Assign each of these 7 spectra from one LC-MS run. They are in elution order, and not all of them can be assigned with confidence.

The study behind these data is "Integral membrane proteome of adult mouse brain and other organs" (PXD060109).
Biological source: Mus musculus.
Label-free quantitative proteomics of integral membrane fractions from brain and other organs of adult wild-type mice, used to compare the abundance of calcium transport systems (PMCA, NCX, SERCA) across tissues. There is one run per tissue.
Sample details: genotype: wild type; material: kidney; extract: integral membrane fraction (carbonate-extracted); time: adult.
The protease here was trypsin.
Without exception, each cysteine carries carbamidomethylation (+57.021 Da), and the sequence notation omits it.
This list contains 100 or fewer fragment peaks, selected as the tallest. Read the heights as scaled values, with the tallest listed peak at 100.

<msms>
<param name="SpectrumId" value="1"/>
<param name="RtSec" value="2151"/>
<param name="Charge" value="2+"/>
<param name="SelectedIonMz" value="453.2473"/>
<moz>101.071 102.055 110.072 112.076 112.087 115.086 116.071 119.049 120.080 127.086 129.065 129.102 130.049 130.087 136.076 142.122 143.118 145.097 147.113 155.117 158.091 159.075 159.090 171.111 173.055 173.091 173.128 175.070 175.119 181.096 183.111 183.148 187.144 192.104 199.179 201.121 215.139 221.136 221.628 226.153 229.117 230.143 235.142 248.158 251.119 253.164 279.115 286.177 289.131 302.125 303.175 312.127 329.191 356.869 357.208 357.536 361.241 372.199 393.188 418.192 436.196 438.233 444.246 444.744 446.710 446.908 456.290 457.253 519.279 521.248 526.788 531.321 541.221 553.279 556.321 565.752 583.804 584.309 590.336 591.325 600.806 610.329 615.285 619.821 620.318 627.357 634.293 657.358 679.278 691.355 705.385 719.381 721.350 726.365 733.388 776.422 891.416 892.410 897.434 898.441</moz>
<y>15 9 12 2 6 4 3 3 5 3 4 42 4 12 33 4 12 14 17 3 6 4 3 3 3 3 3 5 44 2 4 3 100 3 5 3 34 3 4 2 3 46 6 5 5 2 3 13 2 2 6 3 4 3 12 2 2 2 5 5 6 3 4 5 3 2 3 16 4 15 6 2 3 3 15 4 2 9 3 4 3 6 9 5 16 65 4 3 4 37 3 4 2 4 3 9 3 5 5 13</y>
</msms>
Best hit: TLAVQAM[+15.9949]R (prob. 98%)
Explained peaks:
ion	m/z
y1	175.12
y3	393.19
y4	521.25
y5	620.32
y6	691.36
b2	215.14
b3	286.18
y1-NH3	158.09
y3-CH4SO	329.19
y4-CH4SO	457.25
y5-CH4SO	556.32
y6-CH4SO	627.36
a2	187.14
precursor-H2O++	444.25
Q immonium	101.07
R-NH3 immonium	112.09

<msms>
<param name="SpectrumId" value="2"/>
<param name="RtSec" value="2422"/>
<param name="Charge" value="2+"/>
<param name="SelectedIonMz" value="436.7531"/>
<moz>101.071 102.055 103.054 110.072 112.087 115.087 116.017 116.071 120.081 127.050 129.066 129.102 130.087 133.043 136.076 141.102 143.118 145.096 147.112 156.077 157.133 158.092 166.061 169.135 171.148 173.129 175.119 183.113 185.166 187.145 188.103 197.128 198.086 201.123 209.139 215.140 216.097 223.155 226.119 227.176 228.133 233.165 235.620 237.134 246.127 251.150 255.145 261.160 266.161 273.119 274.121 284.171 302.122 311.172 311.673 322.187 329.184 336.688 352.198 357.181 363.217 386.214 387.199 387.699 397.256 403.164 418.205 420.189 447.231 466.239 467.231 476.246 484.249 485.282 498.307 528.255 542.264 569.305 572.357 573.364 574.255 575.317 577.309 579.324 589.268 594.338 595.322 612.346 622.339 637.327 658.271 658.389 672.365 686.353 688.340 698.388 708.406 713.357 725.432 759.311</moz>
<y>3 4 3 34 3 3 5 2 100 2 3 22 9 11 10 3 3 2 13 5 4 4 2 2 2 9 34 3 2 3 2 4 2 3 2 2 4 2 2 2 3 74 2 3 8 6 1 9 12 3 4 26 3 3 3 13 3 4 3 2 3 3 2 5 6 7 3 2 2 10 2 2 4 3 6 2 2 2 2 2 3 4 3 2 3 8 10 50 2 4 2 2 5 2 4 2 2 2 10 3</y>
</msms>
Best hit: FINTLHK (prob. 99%)
Explained peaks:
ion	m/z
y1	147.11
y2	284.17
y3	397.26
y4	498.31
y5	612.35
y6	725.43
y6++	363.22
b2	261.16
b4	476.25
y1-H2O	129.10
y1-NH3	130.09
y2-H2O	266.16
y5-H2O	594.34
y5-NH3	595.32
y6-NH3	708.41
a2	233.17
internal-TL-CO	187.15
internal-NT-CO	188.10
internal-TL-H2O	197.13
internal-NT-H2O	198.09
internal-TL	215.14
internal-NT	216.10
internal-LH-CO	223.16
internal-IN	228.13
internal-LH	251.15
internal-INT-H2O	311.17
internal-INT	329.18
internal-TLH	352.20
internal-NTLH	466.24
H immonium	110.07
F immonium	120.08

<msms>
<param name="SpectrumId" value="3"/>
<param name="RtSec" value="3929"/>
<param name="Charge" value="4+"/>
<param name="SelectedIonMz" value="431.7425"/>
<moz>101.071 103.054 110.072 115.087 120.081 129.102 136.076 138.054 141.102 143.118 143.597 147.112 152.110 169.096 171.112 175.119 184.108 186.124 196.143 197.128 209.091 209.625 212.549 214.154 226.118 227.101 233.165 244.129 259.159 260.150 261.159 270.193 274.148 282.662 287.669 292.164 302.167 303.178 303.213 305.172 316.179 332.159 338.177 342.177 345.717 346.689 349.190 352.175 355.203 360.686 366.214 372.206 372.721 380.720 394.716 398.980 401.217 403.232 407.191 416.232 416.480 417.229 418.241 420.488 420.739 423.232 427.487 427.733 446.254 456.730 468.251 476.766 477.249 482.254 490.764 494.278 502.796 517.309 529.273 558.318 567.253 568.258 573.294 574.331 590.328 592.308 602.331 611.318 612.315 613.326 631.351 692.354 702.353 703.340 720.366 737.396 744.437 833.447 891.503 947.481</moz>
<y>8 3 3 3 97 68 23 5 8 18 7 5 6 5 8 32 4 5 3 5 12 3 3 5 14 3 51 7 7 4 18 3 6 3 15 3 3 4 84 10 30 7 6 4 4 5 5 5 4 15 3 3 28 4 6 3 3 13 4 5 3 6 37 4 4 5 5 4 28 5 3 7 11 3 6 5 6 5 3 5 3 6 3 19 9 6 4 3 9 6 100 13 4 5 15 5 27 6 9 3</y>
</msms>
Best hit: KDPKHGLGFQIIGGEK (prob. 65%)
Explained peaks:
ion	m/z
y1	147.11
y7	744.44
y7++	372.72
y8	891.50
y8++	446.25
y14+++	494.28
b2	244.13
b8	833.45
b8++	417.23
b9++	490.76
y1-H2O	129.10
b2-H2O	226.12
b2-NH3	227.10
b9-NH3++	482.25
b11-H2O++	602.33
precursor-NH3++++	427.49
Q immonium	101.07
H immonium	110.07
F immonium	120.08
precursor-NH3++++ M+1	427.73

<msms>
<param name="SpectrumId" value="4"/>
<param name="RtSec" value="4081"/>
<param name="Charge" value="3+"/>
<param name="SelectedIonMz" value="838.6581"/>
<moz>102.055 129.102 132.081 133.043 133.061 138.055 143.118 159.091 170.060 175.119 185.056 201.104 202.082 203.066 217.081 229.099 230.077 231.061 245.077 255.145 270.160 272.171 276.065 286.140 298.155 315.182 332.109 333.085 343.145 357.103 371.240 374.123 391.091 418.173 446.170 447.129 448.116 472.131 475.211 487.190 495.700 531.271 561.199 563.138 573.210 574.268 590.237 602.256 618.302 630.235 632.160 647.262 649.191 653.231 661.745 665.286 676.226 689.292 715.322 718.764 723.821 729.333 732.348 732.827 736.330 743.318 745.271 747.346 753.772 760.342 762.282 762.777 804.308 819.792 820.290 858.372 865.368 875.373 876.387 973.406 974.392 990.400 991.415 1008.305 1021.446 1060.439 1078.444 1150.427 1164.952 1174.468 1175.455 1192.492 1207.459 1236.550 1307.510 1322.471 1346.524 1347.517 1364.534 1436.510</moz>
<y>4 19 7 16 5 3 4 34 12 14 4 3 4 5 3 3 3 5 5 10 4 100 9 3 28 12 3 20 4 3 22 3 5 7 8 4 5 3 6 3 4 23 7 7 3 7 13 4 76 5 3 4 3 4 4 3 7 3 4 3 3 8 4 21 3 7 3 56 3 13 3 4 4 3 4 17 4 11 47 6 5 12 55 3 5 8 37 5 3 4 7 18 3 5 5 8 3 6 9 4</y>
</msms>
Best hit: WKCDGIDDCGDNSDEESCVPR (prob. 99%)
Explained peaks:
ion	m/z
y1	175.12
y2	272.17
y3	371.24
y4	531.27
y5	618.30
y6	747.35
y7	876.39
y8	991.42
y9	1078.44
y10	1192.49
y11	1307.51
y12	1364.53
y13++	762.78
y14++	820.29
b2	315.18
b3	475.21
b4	590.24
b5	647.26
b6	760.34
b7	875.37
b8	990.40
b8++	495.70
b9	1150.43
b10	1207.46
b11	1322.47
b11++	661.75
b12	1436.51
b12++	718.76
b13++	762.28
b14++	819.79
y2-NH3	255.15
y6-H2O	729.33
y7-H2O	858.37
y8-H2O	973.41
y8-NH3	974.39
y9-H2O	1060.44
y10-H2O	1174.47
y10-NH3	1175.46
y12-H2O	1346.52
y12-NH3	1347.52
b2-NH3	298.16
b4-NH3	573.21
b5-NH3	630.24
b6-NH3	743.32
b8-NH3++	487.19
b11-NH3++	653.23
b13-NH3++	753.77
a6	732.35
internal-SD-H2O	185.06
internal-NS	202.08
internal-SD	203.07
internal-ES	217.08
internal-DN	230.08
internal-DD	231.06
internal-DE	245.08
internal-CD	276.07
internal-DGI	286.14
internal-SDE	332.11
internal-CDG	333.09
internal-DDC	391.09
internal-CDGI	446.17
internal-CGDN	447.13
internal-DDCG	448.12
E immonium	102.06
C(cam) immonium	133.04
W immonium	159.09

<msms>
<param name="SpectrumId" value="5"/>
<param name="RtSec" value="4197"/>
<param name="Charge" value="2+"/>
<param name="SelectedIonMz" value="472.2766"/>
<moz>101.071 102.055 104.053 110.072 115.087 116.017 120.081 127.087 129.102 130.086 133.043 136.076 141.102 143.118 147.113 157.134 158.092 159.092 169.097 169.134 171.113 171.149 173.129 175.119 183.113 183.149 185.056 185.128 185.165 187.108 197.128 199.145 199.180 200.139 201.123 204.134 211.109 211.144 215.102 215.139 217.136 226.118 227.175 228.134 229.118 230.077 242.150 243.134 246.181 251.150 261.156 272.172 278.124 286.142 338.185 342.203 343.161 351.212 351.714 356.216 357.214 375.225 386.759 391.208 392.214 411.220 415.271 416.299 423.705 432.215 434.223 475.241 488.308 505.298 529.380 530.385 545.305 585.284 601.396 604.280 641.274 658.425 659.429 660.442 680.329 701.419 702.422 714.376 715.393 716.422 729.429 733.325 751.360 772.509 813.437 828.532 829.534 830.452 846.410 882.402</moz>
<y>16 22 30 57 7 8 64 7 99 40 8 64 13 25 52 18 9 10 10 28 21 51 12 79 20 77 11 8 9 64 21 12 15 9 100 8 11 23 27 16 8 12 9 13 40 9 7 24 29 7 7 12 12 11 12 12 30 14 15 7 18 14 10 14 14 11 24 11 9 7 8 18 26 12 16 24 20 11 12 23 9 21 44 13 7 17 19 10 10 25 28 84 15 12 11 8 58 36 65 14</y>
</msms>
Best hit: INDIIEVK (prob. 90%)
Explained peaks:
ion	m/z
y1	147.11
y2	246.18
y3	375.23
y4	488.31
y5	601.40
y6	716.42
b2	228.13
b3	343.16
y1-H2O	129.10
y1-NH3	130.09
y3-H2O	357.21
y7-NH3	813.44
b2-NH3	211.11
a2	200.14
E immonium	102.06

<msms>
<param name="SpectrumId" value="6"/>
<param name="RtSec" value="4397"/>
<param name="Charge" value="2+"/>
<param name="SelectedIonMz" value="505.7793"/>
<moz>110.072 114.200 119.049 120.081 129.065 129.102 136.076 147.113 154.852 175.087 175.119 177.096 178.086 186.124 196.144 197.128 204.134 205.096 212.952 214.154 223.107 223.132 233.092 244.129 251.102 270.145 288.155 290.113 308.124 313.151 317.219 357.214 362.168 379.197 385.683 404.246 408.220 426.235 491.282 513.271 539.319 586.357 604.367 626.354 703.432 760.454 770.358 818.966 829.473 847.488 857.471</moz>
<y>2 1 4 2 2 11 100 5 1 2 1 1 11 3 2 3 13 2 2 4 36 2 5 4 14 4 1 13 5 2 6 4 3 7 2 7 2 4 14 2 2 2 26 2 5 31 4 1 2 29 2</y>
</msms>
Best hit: YSGVLSSIGK (prob. 99%)
Explained peaks:
ion	m/z
y1	147.11
y2	204.13
y3	317.22
y4	404.25
y5	491.28
y6	604.37
y7	703.43
y8	760.45
y9	847.49
b2	251.10
b3	308.12
y1-H2O	129.10
y2-H2O	186.12
y6-H2O	586.36
y9-H2O	829.47
b2-H2O	233.09
b3-H2O	290.11
a2	223.11
internal-SGV	244.13
internal-LSS-H2O	270.15
internal-LSS	288.16
internal-SGVL	357.21
Y immonium	136.08

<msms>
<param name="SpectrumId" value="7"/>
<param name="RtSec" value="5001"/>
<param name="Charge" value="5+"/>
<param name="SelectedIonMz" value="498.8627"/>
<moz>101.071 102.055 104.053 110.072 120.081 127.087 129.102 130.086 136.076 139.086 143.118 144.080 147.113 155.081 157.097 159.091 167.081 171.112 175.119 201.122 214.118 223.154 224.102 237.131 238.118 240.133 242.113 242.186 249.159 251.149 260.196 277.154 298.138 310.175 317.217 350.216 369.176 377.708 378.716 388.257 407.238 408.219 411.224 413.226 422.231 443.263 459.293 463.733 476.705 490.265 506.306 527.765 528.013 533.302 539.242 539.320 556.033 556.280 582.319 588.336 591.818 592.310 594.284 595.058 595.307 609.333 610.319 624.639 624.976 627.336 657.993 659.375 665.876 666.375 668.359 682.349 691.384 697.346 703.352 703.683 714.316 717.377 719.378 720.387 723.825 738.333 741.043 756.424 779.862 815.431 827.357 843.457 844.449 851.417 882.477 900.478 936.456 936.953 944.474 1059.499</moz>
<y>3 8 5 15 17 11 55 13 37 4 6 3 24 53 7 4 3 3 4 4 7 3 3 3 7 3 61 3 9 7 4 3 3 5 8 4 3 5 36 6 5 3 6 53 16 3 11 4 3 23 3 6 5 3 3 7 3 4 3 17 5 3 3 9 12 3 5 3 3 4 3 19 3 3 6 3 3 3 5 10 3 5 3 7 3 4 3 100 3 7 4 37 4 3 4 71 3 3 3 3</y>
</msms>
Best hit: LGVLHVGQKLEEQDEFEKTYK (prob. 99%)
Explained peaks:
ion	m/z
y1	147.11
y2	310.18
y3	411.22
y4	539.32
y5	668.36
y6	815.43
y6++	408.22
y7	944.47
y8	1059.50
y9++	594.28
y12++	779.86
y15++	936.46
y15+++	624.64
y17+++	703.35
y18+++	741.04
b2	171.11
y1-H2O	129.10
y1-NH3	130.09
y7-H2O++	463.73
y11-H2O++	714.32
a2	143.12
a3	242.19
Q immonium	101.07
E immonium	102.06
H immonium	110.07
F immonium	120.08
Y immonium	136.08
y15+++ M+1	624.98
y17+++ M+1	703.68
y15++ M+1	936.95